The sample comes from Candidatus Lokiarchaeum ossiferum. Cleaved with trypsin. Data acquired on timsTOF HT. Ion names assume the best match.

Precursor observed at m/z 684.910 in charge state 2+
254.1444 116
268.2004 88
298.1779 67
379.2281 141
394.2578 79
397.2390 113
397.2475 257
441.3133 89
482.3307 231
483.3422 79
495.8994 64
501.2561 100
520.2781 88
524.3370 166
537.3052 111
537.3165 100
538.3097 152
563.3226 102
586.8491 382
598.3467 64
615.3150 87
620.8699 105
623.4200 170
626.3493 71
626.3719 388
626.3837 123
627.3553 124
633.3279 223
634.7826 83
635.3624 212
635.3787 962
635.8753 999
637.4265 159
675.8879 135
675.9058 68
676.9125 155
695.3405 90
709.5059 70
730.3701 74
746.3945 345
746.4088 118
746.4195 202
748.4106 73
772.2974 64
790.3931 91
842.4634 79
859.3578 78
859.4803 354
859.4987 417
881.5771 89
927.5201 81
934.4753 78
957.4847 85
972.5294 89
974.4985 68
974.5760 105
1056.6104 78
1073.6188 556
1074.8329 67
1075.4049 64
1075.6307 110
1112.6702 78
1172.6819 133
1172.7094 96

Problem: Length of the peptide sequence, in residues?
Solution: The peptide is 12 residues long.

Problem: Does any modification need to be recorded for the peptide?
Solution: None.

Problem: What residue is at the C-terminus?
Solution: K, that is, lysine.

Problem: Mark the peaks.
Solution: y5 633.3279, y6 +I 746.4088, y7 +L 859.4803, y9 +TI 1073.6188, y9++ 537.3165, y10 +V 1172.6819, y10++ 586.8491, y11++ +P 635.3787, b4 397.2475, b6 +IL 623.4200, y5-H2O 615.3150, y7-NH3 842.4634, y9-NH3 1056.6104, y11-H2O++ 626.3719, b4-H2O 379.2281, a3 268.2004, p-H2O++ 675.9058, int. PVT 298.1779, y11++ iso1 635.8753

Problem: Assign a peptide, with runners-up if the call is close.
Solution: VPVTILINKEDK (99%)

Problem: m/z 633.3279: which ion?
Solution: Ion y5 is the peak at m/z 633.3279: the last 5 residues (NKEDK), charge 1+.